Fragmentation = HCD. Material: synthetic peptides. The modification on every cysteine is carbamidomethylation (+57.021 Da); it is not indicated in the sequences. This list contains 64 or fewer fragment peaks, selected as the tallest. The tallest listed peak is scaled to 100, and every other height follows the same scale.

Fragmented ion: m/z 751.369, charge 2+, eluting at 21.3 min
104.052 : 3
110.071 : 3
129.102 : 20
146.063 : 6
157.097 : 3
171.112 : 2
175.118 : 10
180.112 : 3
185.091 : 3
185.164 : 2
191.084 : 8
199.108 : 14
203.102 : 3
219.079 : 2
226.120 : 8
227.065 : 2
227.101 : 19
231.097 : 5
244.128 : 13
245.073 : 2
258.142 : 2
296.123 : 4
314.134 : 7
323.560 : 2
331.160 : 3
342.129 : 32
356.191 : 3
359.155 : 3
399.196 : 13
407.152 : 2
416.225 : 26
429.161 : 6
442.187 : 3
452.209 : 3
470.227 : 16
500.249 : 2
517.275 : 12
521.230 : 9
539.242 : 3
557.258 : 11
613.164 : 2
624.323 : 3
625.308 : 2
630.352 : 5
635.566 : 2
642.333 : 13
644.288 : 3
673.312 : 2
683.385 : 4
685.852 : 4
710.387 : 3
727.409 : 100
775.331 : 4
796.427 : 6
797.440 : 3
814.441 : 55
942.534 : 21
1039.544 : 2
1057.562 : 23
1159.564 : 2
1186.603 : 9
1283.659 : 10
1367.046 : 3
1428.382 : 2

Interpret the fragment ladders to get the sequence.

The 2+ precursor ion, m/z 751.369, has neutral mass 1500.723 Da.

From the C-terminus, the y series, with water plus one proton (19.018) as its origin:
y1 175.118: +156.100 = R
y(n) 416.225: +241.107 = a stretch that the mass alone does not identify
y(n) 517.275: +101.050 = T
y(n) 630.352: +113.077 = L/I
y(n) 727.409: +97.057 = P
y(n) 814.441: +87.032 = S
y(n) 942.534: +128.093 = K
y(n) 1057.562: +115.028 = D
y(n) 1186.603: +129.041 = E
y(n) 1283.659: +97.056 = P
Whole peptide (MH+) minus the last y ion: 218.07 = a gap consistent with A + M(+15.99), or M + S

The b series goes from the N-terminus, and its starting value is a proton (1.007):
b2 219.079: +218.072 = a gap consistent with A + M(+15.99), or M + S
b(n) 775.331: +556.252 = a stretch that the mass alone does not identify

That gives [218.072]PEDKSPLT[241.107]R; these steps do not settle the rest. Read L as L or I.

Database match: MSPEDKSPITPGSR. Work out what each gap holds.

218.072: MS, 218.073 by calculation
241.107: PGS, 241.106 by calculation
Whole peptide: calculated 1500.724 Da, measured 1500.723.

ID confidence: 0.99
Annotation: y7 (727.409) | y8 (814.441) | int PED (342.129) | y4 (416.225) | y10 (1057.562) | y9 (942.534) | int PE (227.101) | int PEDK (470.227) | int TP (199.108) | y12^2 (642.333) | y4-NH3 (399.196) | int DK (244.128) | y5 (517.275) | int PEDKS (557.258) | y1 (175.118) | y12 (1283.659) | y11 (1186.603) | a2 (191.084) | int SPE (314.134) | y8-H2O (796.427) | int SPED (429.161) | y6 (630.352) | y13^2 (685.852) | b7 (775.331) | int SPE-H2O (296.123) | int SP-CO (157.097) | int DKS (331.160) | imm(M) (104.052) | int SP (185.091) | y7-NH3 (710.387) | b2 (219.079) | y5-NH3 (500.249) | int TP-CO (171.112) | y10-H2O (1039.544)